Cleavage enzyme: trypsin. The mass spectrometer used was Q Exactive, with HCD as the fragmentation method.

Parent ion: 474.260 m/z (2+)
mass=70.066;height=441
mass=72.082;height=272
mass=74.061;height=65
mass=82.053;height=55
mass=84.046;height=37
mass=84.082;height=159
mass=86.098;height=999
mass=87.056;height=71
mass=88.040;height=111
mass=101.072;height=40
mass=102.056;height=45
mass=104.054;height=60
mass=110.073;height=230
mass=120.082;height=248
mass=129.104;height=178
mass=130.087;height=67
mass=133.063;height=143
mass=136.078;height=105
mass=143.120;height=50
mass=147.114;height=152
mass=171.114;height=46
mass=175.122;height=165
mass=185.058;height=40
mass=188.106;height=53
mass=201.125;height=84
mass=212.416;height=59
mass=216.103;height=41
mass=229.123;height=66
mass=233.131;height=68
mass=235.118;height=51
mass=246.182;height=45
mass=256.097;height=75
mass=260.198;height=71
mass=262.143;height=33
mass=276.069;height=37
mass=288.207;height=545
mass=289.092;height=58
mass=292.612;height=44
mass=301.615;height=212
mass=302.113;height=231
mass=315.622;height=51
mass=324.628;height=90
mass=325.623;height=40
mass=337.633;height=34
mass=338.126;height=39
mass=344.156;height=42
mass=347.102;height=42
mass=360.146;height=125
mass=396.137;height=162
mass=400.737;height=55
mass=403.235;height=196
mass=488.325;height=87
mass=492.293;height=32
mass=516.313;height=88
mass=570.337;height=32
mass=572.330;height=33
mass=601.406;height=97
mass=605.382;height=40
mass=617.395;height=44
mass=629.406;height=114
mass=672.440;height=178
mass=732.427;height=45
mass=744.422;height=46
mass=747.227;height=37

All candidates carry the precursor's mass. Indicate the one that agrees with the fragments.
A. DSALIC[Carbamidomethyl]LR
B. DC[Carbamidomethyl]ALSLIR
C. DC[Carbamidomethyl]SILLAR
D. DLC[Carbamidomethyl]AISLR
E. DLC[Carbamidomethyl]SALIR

B

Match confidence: 95%
Marked peaks: {"86.10": "Imm-L/I", "288.21": "y2", "672.44": "y6", "175.12": "y1", "88.04": "a1", "601.41": "y5", "488.33": "y4", "347.10": "b3", "276.07": "b2"}